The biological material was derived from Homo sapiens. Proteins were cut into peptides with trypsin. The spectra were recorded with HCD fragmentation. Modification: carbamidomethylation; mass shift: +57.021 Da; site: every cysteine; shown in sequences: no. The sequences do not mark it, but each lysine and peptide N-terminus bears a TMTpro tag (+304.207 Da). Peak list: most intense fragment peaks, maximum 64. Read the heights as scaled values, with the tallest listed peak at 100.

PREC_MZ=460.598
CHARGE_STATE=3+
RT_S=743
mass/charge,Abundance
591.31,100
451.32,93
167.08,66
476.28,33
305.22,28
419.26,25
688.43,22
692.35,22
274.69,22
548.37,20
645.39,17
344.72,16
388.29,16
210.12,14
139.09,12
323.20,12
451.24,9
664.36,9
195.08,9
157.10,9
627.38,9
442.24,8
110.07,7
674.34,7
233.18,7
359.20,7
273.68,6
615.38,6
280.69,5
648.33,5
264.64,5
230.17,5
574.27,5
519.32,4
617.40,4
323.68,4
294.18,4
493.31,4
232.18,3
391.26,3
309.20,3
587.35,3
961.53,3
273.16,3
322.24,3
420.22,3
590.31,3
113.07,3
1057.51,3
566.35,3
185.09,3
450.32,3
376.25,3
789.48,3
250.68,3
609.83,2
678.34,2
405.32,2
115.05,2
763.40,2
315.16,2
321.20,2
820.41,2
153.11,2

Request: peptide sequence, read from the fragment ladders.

Precursor m/z 460.598, charge 3+, neutral mass 1378.772 Da.

y-ion series, C-terminus onward, starting at 19.018 (water plus a proton):
y1 451.32: +432.30 = K(+304.21)
y2 548.37: +97.05 = P
y3 617.40: +69.03 = S(-18.01)
y4 688.43: +71.03 = A
y5 789.48: +101.05 = T
y7 961.53: +172.05 = tentatively D + G, order unknown
Gap between the last y ion and the whole peptide (MH+): 418.25 = N with the terminal +304.21

b ions, from the N-terminus, starting at a proton (1.007):
b1 419.26: +418.25 = N with the terminal +304.21
b2 476.28: +57.02 = G
b3 591.31: +115.03 = D
b4 692.35: +101.04 = T
b5 763.40: +71.05 = A
From the final b ion to the full peptide (MH+, water subtracted): 598.37 = a gap, left open

Peptide matched to the spectrum: NGDTAS(-h2o)PK, computed mass 1378.770 Da.

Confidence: 90%
Peak labels: 451.32 -> y1, 548.37 -> y2, 274.69 -> y2^2, 617.40 -> y3, 309.20 -> y3^2, 688.43 -> y4, 344.72 -> y4^2, 789.48 -> y5, 961.53 -> y7, 419.26 -> b1, 476.28 -> b2, 591.31 -> b3, 692.35 -> b4, 763.40 -> b5, 674.34 -> b4-18, 391.26 -> a1, 664.36 -> a4, 139.09 -> int. S(-h2o)P-28, 167.08 -> int. S(-h2o)P, 305.22 -> tag ion